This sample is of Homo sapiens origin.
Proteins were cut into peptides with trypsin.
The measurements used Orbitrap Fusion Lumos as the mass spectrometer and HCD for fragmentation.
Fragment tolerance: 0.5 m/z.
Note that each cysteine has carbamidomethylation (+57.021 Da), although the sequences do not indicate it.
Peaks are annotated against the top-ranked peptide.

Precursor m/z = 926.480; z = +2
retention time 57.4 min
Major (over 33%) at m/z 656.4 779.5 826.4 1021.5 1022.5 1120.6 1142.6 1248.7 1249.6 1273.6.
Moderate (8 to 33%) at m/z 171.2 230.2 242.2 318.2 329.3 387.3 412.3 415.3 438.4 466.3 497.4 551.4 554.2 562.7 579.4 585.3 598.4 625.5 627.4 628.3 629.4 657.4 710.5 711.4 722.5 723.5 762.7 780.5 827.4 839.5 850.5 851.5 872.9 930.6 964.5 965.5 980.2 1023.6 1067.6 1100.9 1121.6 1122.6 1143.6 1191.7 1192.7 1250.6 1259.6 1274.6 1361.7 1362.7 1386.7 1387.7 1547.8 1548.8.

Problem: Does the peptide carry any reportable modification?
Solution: None to report.

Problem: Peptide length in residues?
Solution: 16 residues long.

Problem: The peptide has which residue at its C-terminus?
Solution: Arginine, R.

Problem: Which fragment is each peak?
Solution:
930.6 → y8
1142.6 → y10
1273.6 → y11
1386.7 → y12
762.7 → y13++
230.2 → b2
329.3 → b3
466.3 → b4
579.4 → b5
710.5 → b6
1023.6 → b9
1120.6 → b10
625.5 → b11++
839.5 → b15++
585.3 → y5-H2O
438.4 → a4
551.4 → a5
779.5 → a7
1121.6 → b10 isotope
1143.6 → y10 isotope
1274.6 → y11 isotope
1387.7 → y12 isotope

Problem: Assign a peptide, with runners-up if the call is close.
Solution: TQVHIMPDTPEIMLAR
Est. probability: 99%

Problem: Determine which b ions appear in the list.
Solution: b2, b3, b4, b5, b6, b9, b10, b11 and b15.